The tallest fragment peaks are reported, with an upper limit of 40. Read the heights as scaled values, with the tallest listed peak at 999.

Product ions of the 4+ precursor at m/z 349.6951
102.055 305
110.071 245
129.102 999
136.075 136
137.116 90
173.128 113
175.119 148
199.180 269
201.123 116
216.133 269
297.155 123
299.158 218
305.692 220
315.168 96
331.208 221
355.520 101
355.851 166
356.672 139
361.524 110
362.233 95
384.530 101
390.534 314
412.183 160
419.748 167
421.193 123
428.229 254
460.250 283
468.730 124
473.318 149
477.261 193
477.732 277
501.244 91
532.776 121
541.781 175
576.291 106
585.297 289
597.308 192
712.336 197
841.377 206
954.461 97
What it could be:
* IISKIEN[Deamidated]HEGVR: 99%
Modified residues: deamidation on N7
Chemical formula: C60H102N18O20
Theoretical neutral mass: 1394.7518 Da
Precursor error: -0.3 ppm
Ion assignments: 102.055: Imm-E, 110.071: Imm-H, 173.128: internal IS-28, 175.119: y1, 199.180: a2, 201.123: internal IS, 216.133: internal SK, 299.158: y5^2, 331.208: y3, 356.672: y6^2, 361.524: y9^3, 390.534: y10^3, 412.183: y7-18^2, 421.193: y7^2, 428.229: y11^3, 460.250: y4, 468.730: y8-18^2, 477.732: y8^2, 532.776: y9-18^2, 541.781: y9^2, 576.291: y10-18^2, 585.297: y10^2, 597.308: y5, 712.336: y6, 841.377: y7, 954.461: y8

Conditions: Source species: Homo sapiens. The sample: material: prostate tissue (FFPE radical prostatectomy); extract: whole cell protein extract, SAX fractionated; method: Super-SILAC spike-in reference, Q Exactive. The proteins had been digested by trypsin. Fragment ions were generated by HCD.